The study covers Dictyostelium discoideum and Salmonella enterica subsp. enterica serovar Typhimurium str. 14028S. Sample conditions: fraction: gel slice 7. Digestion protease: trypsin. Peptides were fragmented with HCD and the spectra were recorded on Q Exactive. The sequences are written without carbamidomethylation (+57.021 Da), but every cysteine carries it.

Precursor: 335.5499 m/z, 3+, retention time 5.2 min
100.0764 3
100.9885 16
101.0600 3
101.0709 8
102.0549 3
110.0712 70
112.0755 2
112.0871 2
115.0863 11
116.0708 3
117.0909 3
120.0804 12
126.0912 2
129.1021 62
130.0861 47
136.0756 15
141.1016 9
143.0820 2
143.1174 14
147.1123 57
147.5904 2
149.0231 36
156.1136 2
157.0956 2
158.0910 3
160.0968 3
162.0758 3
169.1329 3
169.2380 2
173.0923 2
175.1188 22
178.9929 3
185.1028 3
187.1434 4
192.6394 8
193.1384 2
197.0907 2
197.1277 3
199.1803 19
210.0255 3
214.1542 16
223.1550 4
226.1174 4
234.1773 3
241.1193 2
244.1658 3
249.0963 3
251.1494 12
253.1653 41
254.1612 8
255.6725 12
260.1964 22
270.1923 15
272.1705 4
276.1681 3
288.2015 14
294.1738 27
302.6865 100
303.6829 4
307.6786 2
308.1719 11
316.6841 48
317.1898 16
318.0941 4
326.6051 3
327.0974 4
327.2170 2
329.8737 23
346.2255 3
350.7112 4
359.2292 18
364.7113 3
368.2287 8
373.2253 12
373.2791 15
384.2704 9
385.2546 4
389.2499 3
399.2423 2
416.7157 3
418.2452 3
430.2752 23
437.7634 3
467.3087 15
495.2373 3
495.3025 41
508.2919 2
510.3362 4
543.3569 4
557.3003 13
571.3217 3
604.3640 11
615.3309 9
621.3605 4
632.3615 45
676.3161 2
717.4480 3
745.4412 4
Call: LRPQHLLK, high
Calculated mass: 1003.6291 Da | Precursor mass error: -1.2 ppm | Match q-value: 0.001 | Source protein: rRNA 2'-O-methyltransferase fibrillarin (fbl, Q55CW0) | Protein positions: 303-310 | Taxon: Dictyostelium discoideum | Neutral mass: 1003.628 Da | Residues the ladder does not order: L1-R2, P3-Q4
Matched peaks:
imm(Q) 101.0709
imm(H) 110.0712
imm(R-NH3) 112.0871
y1-H2O 129.1021
y1-NH3 130.0861
y1 147.1123
b3-H2O^2 175.1188
y3^2 187.1434
HL-CO internal 223.1550
PQ internal 226.1174
HL internal 251.1494
b2-NH3 253.1653
RP internal 254.1612
y4^2 255.6725
y2 260.1964
b2 270.1923
b5-H2O^2 307.6786
b5-NH3^2 308.1719
b5^2 316.6841
precursor-NH3^3 329.8737
b6-NH3^2 364.7113
y6^2 368.2287
b6^2 373.2253
y3 373.2791
y7-NH3^2 437.7634
a4 467.3087
b4 495.3025
y4 510.3362
a5 604.3640
b5-NH3 615.3309
b5 632.3615
a6 717.4480
b6 745.4412